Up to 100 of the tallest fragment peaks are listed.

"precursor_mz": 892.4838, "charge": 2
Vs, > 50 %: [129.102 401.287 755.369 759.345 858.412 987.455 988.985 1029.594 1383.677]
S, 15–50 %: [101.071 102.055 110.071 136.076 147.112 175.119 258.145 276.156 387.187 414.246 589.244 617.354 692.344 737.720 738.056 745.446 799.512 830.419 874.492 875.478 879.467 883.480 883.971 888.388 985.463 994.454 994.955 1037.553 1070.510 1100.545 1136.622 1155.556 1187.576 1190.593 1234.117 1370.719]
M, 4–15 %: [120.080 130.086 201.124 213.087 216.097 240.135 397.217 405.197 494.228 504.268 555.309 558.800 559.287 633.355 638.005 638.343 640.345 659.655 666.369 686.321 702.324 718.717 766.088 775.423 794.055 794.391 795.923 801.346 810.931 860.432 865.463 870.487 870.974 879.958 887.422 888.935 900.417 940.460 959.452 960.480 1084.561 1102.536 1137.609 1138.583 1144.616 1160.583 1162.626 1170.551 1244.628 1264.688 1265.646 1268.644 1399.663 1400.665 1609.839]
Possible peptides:
  IGSRPEDTEGLIDLLR (secure, 99%)
Modifications: none
Theoretical neutral mass: 1782.9476 Da
Mass error: +3.1 ppm
Intensity explained: 31%
Bonds covered: 9 of 15
Source protein: Phosphoesterase RecJ domain protein (Amuc_0750, B2UQ51)
Protein positions: 241-256
Protein's organism: Akkermansia muciniphila
Residues the ladder does not order: I1-S3, P5-E6, T8-E9, G10-L11
Matched peaks: 175.119: y1, 401.287: y3, 799.512: y7, 1029.594: y9, 1144.616: y10, 1370.719: y12, 258.145: b3, 414.246: b4, 640.345: b6, 755.369: b7, 985.463: b9, 1155.556: b11, 1268.644: b12, 1383.677: b13, 692.344: b13++, 1609.839: b15, 240.135: b3-H2O, 397.217: b4-NH3, 883.480: precursor-H2O++, 883.971: precursor-NH3++, 102.055: Imm-E

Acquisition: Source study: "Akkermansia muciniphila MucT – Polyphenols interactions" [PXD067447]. The sample was taken from Akkermansia muciniphila ATCC BAA-835. The proteins had been digested by trypsin. Note that the data were acquired on Orbitrap Exploris 480 with HCD fragmentation.